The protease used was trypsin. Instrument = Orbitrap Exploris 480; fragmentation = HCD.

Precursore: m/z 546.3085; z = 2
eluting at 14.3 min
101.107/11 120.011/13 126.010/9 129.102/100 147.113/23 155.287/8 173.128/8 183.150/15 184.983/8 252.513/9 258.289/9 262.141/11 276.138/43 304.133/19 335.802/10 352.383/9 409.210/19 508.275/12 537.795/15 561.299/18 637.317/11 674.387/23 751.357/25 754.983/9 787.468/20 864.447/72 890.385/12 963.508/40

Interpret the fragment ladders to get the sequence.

The precursor's neutral mass is 1090.602 Da, given m/z 546.3085 and charge 2+.

Start at 19.018 (water plus a proton) and follow the y series from the C-terminus:
y1 147.113: +128.095 = K
y2 262.141: +115.028 = D
y3 409.210: +147.069 = F
y4 508.275: +99.065 = V
y5 637.317: +129.042 = E
y6 751.357: +114.040 = N
y7 864.447: +113.090 = L/I
y8 963.508: +99.061 = V
Final y -> MH+: 128.10 = K

KVINEVFDK matches; calculated mass 1090.602 Da. The steps do not tell L from I, so the letters chosen there are not shown by the ladders.

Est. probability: 0.99
Marked peaks:
- y(1)-H2O, 129.102
- y(7), 864.447
- y(8), 963.508
- y(6), 751.357
- y(1), 147.113
- y(3), 409.210
- precursor-NH3++, 537.795
- y(4), 508.275
- y(5), 637.317
- a(1), 101.107
- y(2), 262.141